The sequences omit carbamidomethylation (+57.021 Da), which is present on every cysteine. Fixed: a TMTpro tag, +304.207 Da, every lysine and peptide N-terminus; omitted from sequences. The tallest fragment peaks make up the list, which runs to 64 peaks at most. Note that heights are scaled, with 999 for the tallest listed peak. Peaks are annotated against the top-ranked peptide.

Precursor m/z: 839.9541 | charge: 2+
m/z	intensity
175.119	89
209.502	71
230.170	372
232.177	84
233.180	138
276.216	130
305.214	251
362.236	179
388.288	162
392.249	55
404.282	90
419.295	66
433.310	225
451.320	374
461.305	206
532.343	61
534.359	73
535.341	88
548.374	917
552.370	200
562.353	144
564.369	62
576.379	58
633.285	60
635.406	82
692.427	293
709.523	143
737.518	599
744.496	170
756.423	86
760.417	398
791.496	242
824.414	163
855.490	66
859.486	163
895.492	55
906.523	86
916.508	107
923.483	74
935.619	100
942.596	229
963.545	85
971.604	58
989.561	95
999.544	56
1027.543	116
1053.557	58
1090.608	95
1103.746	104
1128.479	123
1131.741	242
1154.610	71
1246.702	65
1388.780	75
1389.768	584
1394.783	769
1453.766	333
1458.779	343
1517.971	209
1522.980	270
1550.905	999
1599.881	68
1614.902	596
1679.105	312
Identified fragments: cleaved tag at 305.214 | b1 at 362.236 | a2 at 433.310 | y1 at 451.320 | b2 at 461.305 | a3 at 534.359 | y2-17 at 535.341 | y2 at 552.370 | b3 at 562.353 | y3-64 at 635.406 | y4-64 at 692.427 | y4 at 756.423 | b5-64 at 760.417 | y5-64 at 791.496 | b5 at 824.414 | y5 at 855.490 | b6-64 at 859.486 | a6 at 895.492 | y6-64 at 906.523 | b7-64 at 916.508 | b6 at 923.483 | y7-64 at 1053.557 | y8-64 at 1154.610
Rank 1: GVTM[+15.9949]DVGM[+15.9949]TK
Estimated confidence: 0.90
Modified residues: oxidation on M4 and oxidation on M8
Chemical formula: C58[13C]14H125N13[15N]4O23S2
Monoisotopic mass: 1677.8927 Da
Error: +0.6 ppm
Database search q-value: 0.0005
Species: Homo sapiens
Neutral mass: 1677.894 Da

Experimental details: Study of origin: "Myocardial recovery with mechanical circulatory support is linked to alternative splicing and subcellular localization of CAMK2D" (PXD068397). The sample is from Homo sapiens. The enzyme used for digestion was trypsin. Spectra from Q Exactive HF-X. These are deconvoluted peaks, so an ion of higher charge, the precursor included, can appear at its 1+ m/z.